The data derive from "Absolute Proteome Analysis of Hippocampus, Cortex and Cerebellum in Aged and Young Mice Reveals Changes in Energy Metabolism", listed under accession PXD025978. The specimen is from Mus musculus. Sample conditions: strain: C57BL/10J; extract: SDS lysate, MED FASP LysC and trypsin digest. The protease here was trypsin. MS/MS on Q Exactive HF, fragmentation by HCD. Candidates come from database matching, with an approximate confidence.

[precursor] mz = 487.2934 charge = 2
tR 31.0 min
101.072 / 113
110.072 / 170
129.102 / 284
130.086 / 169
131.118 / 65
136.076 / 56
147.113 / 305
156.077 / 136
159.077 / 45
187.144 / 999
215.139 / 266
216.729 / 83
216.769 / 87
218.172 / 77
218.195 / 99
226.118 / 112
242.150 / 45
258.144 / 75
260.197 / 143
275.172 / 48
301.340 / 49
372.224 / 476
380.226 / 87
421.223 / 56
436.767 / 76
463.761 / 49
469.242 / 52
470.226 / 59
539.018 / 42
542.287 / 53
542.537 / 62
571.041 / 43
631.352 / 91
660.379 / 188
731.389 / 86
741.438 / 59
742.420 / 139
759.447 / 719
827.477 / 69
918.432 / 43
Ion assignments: 129.102 is y1-H2O, 130.086 is y1-NH3, 147.113 is y1, 187.144 is a2, 215.139 is b2, 380.226 is y7++, 436.767 is y8++, 660.379 is y6, 741.438 is y7-H2O, 742.420 is y7-NH3, 759.447 is y7, 827.477 is b8
Top candidate: TIVVRGSNK [98%]
Mods: none
Formula: C41H76N14O13
Intensity explained: 57%
Backbone bonds with an ion: 4 of 8
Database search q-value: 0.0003
Protein: T-complex protein 1 subunit delta (Cct4, P80315)
Location: 387-395
Species: Mus musculus
Specificity: one end was not made by the enzyme
Order taken from the database: V4-N8